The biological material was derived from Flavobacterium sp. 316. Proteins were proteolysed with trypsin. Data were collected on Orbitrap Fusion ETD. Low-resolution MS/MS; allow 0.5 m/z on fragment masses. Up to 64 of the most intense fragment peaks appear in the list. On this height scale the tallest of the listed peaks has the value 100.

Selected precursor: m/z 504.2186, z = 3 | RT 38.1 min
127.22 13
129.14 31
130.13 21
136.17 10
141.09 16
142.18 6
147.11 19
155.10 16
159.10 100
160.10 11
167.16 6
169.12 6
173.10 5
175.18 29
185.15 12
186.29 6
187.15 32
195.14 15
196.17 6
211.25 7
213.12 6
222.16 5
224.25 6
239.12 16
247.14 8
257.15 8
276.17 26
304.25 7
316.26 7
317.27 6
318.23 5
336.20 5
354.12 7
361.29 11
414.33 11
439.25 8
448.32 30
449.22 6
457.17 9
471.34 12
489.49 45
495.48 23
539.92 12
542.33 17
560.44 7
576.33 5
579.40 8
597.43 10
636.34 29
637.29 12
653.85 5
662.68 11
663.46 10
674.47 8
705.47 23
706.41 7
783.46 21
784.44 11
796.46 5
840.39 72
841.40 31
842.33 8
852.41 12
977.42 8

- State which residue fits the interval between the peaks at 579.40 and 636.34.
  Subtraction gives 56.94, which matches the residue mass of glycine (G) (57.02).

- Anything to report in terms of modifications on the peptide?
  Negative.

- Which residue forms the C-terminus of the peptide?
  Residue: arginine (R).

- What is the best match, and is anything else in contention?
  #1 DAMDTHGFGMSSVR: 0.99

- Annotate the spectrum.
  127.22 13 ?
129.14 31 ?
130.13 21 ?
136.17 10 ?
141.09 16 ?
142.18 6 ?
147.11 19 ?
155.10 16 ?
159.10 100 a2+
160.10 11 ?
167.16 6 ?
169.12 6 b2-H2O+
173.10 5 ?
175.18 29 y1+
185.15 12 ?
186.29 6 ?
187.15 32 b2+
195.14 15 ?
196.17 6 ?
211.25 7 ?
213.12 6 ?
222.16 5 ?
224.25 6 ?
239.12 16 ?
247.14 8 ?
257.15 8 y2-NH3+
276.17 26 ?
304.25 7 ?
316.26 7 ?
317.27 6 ?
318.23 5 ?
336.20 5 b6++
354.12 7 ?
361.29 11 y3+
414.33 11 ?
439.25 8 ?
448.32 30 y4+
449.22 6 y4+ 13C
457.17 9 ?
471.34 12 ?
489.49 45 y9++
495.48 23 ?
539.92 12 y10++
542.33 17 ?
560.44 7 ?
576.33 5 ?
579.40 8 y5+
597.43 10 y11++
636.34 29 y6+
637.29 12 y6+ 13C
653.85 5 y12-H2O++
662.68 11 ?
663.46 10 ?
674.47 8 ?
705.47 23 ?
706.41 7 ?
783.46 21 y7+
784.44 11 y7+ 13C
796.46 5 ?
840.39 72 y8+
841.40 31 y8+ 13C
842.33 8 ?
852.41 12 ?
977.42 8 y9+

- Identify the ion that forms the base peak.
  mz=159.10; ion=a2+; description=the first 2 residues (DA), charge 1+, minus CO

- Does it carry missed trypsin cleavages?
  None present.